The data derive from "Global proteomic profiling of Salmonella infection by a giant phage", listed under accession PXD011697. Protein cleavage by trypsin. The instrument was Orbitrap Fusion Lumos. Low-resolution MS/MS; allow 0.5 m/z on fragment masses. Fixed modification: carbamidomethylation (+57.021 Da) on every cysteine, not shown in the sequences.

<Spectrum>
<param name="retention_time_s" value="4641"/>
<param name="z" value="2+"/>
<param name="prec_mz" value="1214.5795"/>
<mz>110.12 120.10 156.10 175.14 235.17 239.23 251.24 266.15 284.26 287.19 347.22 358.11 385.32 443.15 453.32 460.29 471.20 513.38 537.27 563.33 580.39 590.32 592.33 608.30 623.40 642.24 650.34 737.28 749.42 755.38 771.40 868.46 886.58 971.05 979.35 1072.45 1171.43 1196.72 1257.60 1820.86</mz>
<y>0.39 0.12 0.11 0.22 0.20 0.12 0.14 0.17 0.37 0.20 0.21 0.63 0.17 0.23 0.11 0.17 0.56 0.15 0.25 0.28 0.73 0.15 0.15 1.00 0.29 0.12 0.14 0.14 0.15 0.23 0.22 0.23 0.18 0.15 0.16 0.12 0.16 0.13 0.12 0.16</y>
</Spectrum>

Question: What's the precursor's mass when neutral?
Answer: The expression (m/z − 1.00728) × 2 evaluates to 2427.144 Da.

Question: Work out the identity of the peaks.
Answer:
- 110.12: immonium H
- 120.10: immonium F
- 266.15: y2-H2O+
- 284.26: y2+
- 287.19: b3+
- 358.11: b4+
- 385.32: y3+
- 443.15: a5+
- 453.32: b5-H2O+
- 471.20: b5+
- 513.38: y4+
- 580.39: a6+
- 590.32: b6-H2O+
- 608.30: b6+
- 642.24: y5+
- 771.40: y6+
- 868.46: y7-H2O+
- 886.58: y7+
- 979.35: y15++
- 1072.45: y8+
- 1171.43: y9+
- 1257.60: b11+
- 1820.86: y14+

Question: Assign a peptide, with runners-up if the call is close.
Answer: SAQALHPFYEIVWDEEQTHK, probability 99%